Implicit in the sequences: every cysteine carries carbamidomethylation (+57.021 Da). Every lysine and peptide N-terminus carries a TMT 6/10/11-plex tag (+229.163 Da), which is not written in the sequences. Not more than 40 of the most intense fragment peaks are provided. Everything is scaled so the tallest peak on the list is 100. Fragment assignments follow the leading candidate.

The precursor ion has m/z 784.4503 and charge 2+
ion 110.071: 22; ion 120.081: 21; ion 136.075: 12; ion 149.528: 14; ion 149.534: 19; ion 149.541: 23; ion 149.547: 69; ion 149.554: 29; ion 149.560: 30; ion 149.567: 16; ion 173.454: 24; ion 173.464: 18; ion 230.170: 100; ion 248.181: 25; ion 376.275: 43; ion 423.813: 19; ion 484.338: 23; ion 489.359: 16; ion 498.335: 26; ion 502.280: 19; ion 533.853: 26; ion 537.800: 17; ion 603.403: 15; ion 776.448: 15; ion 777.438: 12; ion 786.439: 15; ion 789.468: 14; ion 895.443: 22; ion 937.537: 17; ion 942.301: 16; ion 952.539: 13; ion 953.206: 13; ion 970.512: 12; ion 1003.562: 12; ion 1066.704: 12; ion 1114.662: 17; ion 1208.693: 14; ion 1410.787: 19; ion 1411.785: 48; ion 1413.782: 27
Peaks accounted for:
Imm-F	120.081
tag ion	230.170
y1	376.275
y3	603.403
y5	789.468
Putative peptide: MGTLFGELNK (confidence 0.90)
Calculated monoisotopic mass: 1566.8845 Da | Precursor mass error: +1.0 ppm | Explained intensity: 21% | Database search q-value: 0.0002 | Species: Homo sapiens | Neutral mass: 1566.886 Da | Residues whose order the peaks leave open: M1-F5, G6-E7, L8-N9

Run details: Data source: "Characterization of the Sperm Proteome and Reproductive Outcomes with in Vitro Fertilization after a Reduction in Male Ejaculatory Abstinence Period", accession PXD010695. The sample comes from Homo sapiens. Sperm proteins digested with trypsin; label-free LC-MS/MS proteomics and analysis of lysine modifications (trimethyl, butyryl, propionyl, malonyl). The sample: material: sperm from semen; clinical group: normal. Enzyme: trypsin. The instrument was Orbitrap Fusion, and the fragmentation method was HCD.